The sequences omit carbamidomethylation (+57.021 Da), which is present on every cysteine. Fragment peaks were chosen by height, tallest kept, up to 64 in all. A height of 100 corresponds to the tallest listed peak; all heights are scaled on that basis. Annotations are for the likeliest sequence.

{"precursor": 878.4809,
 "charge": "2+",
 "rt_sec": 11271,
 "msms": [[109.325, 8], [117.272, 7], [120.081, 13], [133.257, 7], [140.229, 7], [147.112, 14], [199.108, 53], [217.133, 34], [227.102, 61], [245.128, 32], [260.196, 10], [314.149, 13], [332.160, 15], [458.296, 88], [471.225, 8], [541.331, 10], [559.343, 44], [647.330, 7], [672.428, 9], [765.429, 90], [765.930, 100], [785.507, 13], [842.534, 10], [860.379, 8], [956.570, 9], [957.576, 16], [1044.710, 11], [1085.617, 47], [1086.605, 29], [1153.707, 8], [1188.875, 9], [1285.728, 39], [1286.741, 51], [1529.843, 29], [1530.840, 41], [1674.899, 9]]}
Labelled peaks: 147.112 is y1; 260.196 is y2; 458.296 is y4; 559.343 is y5; 672.428 is y6; 785.507 is y7; 842.534 is y8; 956.570 is y9; 1085.617 is y10; 1285.728 is y12; 1529.843 is y14; 765.429 is y14++; 227.102 is b2; 471.225 is b4; 541.331 is y5-H2O; 199.108 is a2; 217.133 is internal PF-CO; 245.128 is internal PF; 314.149 is internal PFS-H2O; 332.160 is internal PFS; 120.081 is Imm-F; 765.930 is y14++ isotope; 1286.741 is y12 isotope; 1530.840 is y14 isotope
Sequence: PEPFSIENGLLTPTLK
Probability: 0.99
PTMs: none
Share of listed intensity explained: 87%
Backbone bonds with an ion: 11 of 15
Residues the ladder does not order: P1-E2, P3-F4, S5-I6, P13-T14

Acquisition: The biological material was derived from Homo sapiens. Conditions of this sample: method: Q Exactive, LC-MS/MS. Tandem mass spectra were obtained by HCD.